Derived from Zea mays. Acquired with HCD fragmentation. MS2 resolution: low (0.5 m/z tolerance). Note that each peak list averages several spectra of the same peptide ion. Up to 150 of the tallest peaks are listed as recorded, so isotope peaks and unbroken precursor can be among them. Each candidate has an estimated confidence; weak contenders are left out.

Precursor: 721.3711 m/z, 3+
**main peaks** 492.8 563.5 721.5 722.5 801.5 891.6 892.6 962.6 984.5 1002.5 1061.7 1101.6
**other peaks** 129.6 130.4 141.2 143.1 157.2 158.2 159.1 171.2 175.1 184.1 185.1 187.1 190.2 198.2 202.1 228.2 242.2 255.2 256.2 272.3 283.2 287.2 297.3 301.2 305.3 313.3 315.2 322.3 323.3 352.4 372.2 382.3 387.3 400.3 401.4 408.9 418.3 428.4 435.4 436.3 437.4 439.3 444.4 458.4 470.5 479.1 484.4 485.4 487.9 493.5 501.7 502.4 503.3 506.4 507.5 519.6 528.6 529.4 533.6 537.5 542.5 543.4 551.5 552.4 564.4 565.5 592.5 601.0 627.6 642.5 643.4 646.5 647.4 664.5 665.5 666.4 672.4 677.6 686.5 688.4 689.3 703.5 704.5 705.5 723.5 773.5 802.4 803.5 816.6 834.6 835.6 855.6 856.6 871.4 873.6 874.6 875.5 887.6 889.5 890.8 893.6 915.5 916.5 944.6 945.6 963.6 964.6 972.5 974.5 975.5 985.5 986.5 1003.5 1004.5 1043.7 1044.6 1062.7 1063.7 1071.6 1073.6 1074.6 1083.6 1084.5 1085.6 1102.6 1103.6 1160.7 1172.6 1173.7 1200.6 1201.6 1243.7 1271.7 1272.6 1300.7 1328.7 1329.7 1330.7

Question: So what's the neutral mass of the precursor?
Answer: M = (m/z − 1.00728) × 3 = 2161.091 Da.

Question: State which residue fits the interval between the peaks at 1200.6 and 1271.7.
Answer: The gap is 71.1, which matches alanine (A), residue mass 71.0.

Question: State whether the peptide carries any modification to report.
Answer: No, there is none to report.

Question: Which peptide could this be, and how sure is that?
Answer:
1. DRDDWINSVVAGLGTGALFR (prob. 0.99)

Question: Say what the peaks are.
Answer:
159.1,W immonium
175.1,y1
255.2,b2-NH3
272.3,b2
322.3,y2
387.3,b3
435.4,y3
501.7,b8++
502.4,b4
503.3,b4 isotope
506.4,y4
507.5,y4 isotope
563.5,y5
564.4,y5 isotope
646.5,y6-H2O
664.5,y6
665.5,y6 isotope
688.4,b5
689.3,b5 isotope
703.5,y7-H2O
801.5,b6
802.4,b6 isotope
816.6,y8-H2O
834.6,y8
835.6,y8 isotope
873.6,y9-H2O
891.6,y9
892.6,y9 isotope
915.5,b7
916.5,b7 isotope
944.6,y10-H2O
962.6,y10
963.6,y10 isotope
984.5,b8-H2O
1002.5,b8
1003.5,b8 isotope
1061.7,y11
1062.7,y11 isotope
1073.6,a9
1083.6,b9-H2O
1084.5,b9-H2O isotope
1101.6,b9
1102.6,b9 isotope
1160.7,y12
1200.6,b10
1201.6,b10 isotope
1271.7,b11
1272.6,b11 isotope
1328.7,b12
1329.7,b12 isotope

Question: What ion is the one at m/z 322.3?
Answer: The ion at m/z 322.3 is y2, corresponding to the last 2 residues (FR), charge 1+.

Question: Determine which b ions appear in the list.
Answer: b2, b3, b4, b5, b6, b7, b8, b9, b10, b11 and b12.